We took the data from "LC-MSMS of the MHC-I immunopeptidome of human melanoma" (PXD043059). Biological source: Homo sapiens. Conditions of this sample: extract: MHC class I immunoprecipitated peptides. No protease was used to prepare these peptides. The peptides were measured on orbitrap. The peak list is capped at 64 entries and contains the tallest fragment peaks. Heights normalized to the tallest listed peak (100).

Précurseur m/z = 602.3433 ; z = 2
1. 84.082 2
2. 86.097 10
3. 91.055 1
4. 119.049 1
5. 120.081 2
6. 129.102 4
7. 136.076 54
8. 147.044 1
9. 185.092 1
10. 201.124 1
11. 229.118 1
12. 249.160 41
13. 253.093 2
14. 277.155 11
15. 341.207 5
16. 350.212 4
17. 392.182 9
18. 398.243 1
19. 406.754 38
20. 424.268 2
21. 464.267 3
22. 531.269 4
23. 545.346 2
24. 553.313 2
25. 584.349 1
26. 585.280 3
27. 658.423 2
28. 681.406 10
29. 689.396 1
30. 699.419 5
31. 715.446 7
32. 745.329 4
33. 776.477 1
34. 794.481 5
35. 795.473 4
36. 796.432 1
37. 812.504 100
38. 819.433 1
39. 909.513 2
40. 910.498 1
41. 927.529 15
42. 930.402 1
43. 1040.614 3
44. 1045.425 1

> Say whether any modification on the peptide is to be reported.
No reportable modification.

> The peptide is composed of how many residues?
Length: 10 residues.

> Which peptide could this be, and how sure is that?
1. YLDPGLREKL (almost certain, 99%)

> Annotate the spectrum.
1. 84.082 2 imm K-NH3
2. 86.097 10 imm L/I
3. 91.055 1 unknown
4. 119.049 1 unknown
5. 120.081 2 unknown
6. 129.102 4 unknown
7. 136.076 54 imm Y
8. 147.044 1 unknown
9. 185.092 1 unknown
10. 201.124 1 LD-CO internal
11. 229.118 1 LD internal
12. 249.160 41 a2+
13. 253.093 2 unknown
14. 277.155 11 b2+
15. 341.207 5 unknown
16. 350.212 4 unknown
17. 392.182 9 b3+
18. 398.243 1 y7-NH3++
19. 406.754 38 y7++
20. 424.268 2 PGLR internal
21. 464.267 3 y8++
22. 531.269 4 unknown
23. 545.346 2 y4+
24. 553.313 2 PGLRE internal
25. 584.349 1 unknown
26. 585.280 3 unknown
27. 658.423 2 y5+
28. 681.406 10 PGLREK internal
29. 689.396 1 unknown
30. 699.419 5 unknown
31. 715.446 7 y6+
32. 745.329 4 unknown
33. 776.477 1 unknown
34. 794.481 5 y7-H2O+
35. 795.473 4 y7-NH3+
36. 796.432 1 unknown
37. 812.504 100 y7+
38. 819.433 1 unknown
39. 909.513 2 y8-H2O+
40. 910.498 1 y8-NH3+
41. 927.529 15 y8+
42. 930.402 1 unknown
43. 1040.614 3 y9+
44. 1045.425 1 unknown

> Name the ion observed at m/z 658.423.
The ion at m/z 658.423 is y5+, corresponding to the last 5 residues (LREKL), charge 1+.